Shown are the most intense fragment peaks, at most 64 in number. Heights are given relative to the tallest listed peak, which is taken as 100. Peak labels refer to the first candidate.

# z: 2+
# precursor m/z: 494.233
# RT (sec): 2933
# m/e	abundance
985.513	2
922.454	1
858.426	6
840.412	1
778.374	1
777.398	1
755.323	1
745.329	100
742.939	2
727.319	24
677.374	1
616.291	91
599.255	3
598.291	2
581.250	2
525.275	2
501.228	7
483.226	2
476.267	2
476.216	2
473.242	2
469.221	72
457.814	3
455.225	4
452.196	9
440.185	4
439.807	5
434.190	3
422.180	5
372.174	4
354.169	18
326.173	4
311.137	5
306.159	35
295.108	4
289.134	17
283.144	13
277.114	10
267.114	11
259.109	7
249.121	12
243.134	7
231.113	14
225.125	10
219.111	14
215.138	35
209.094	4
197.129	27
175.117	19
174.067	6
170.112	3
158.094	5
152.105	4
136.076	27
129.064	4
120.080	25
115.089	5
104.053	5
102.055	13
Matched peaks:
m/z 175.117: y1 +R
m/z 306.159: y2 +M
m/z 469.221: y3 +Y
m/z 616.291: y4 +F
m/z 745.329: y5 +E
m/z 858.426: y6 +L
m/z 243.134: b2 +EL
m/z 372.174: b3 +E
m/z 158.094: y1-NH3
m/z 289.134: y2-NH3
m/z 452.196: y3-NH3
m/z 599.255: y4-NH3
m/z 727.319: y5-H2O
m/z 840.412: y6-H2O
m/z 225.125: b2-H2O
m/z 354.169: b3-H2O
m/z 501.228: b4-H2O
m/z 102.055: a1
m/z 215.138: a2
m/z 267.114: YM-CO internal
m/z 283.144: FY-CO internal
m/z 295.108: YM internal
m/z 311.137: FY internal
m/z 104.053: immonium M
m/z 120.080: immonium F
m/z 136.076: immonium Y
Sequence: ELEFYMR [secure]
PTMs: none; Calculated monoisotopic mass: 986.4532 Da; Intensity explained: 78%; Neutral mass: 986.451 Da; Stretches of unproven order: none

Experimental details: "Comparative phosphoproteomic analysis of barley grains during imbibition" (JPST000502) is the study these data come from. Sample conditions: organism: Hordeum vulgare; strain: Golden Promise; material: embryo; extract: phosphopeptide enrichment (HAMMOC, titania). Enzyme: trypsin. The instrument in this experiment was TripleTOF 5600.